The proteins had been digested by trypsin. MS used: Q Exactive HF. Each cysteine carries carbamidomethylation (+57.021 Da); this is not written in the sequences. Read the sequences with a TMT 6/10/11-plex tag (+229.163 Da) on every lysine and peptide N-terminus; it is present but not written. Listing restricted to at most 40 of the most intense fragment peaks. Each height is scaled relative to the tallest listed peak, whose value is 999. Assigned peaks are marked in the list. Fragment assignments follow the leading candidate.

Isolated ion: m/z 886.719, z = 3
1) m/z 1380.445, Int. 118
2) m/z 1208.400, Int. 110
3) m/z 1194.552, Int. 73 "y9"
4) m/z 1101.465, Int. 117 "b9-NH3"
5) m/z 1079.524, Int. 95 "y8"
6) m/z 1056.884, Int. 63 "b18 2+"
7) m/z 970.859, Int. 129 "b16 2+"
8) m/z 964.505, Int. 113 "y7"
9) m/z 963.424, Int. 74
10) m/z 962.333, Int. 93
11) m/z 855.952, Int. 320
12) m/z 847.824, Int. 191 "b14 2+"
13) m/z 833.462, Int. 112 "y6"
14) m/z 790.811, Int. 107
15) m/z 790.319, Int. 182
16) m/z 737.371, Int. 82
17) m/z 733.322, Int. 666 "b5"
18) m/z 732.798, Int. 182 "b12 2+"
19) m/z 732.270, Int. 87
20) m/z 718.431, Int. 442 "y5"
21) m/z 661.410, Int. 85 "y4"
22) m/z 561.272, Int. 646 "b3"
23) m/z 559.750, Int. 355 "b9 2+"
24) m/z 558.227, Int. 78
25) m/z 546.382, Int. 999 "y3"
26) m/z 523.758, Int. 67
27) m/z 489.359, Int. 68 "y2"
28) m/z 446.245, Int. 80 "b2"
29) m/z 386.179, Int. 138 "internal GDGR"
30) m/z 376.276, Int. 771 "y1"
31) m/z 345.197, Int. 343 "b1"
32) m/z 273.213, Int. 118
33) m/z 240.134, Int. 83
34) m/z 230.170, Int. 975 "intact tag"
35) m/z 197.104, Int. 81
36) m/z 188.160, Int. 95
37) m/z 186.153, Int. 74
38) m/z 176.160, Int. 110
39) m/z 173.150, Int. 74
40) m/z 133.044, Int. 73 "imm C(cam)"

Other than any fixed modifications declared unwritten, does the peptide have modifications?
The answer is no.

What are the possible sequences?
DTDGDGRGDACDDDMDGDGIK
How sure: 99%

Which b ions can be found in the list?
b1, b2, b3, b5, b9, b12, b14, b16 and b18.

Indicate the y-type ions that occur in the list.
y1, y2, y3, y4, y5, y6, y7, y8 and y9.

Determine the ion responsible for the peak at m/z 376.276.
m/z 376.276: y1, the last residue (K), charge 1+.